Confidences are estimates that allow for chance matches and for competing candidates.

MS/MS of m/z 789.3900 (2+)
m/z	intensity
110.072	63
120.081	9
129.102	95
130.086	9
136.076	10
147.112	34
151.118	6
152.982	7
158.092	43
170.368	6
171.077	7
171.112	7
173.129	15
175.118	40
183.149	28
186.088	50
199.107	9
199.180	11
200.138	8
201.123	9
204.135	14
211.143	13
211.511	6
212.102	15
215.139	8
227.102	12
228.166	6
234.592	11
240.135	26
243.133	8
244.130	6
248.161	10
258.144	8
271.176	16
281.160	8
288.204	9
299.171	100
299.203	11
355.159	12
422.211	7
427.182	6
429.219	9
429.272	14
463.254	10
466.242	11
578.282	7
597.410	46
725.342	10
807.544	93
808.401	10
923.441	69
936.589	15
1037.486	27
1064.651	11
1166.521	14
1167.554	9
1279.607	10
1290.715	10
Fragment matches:
147.112 y1
248.161 y2
463.254 y4
578.282 y5
725.342 y6
923.441 y8
1037.486 y9
1166.521 y10
1279.607 y11
186.088 b2
299.171 b3
129.102 y1-H2O
130.086 y1-NH3
281.160 b3-H2O
158.092 a2
271.176 a3
120.081 immonium F
Candidates, best first: {"NALIENPTFDSQTK": "probable, 90%"}
PTMs: none
Formula: C68H108N18O25
Calculated monoisotopic mass: 1576.7733 Da

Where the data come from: Organism: Homo sapiens. Conditions of this sample: material: lung tissue; clinical group: lung squamous cell carcinoma tumor; method: label-free LC-MS/MS, Q Exactive, basic reversed-phase fractionation; fraction: bRPLC fraction 08. Spectra were acquired by HCD fragmentation.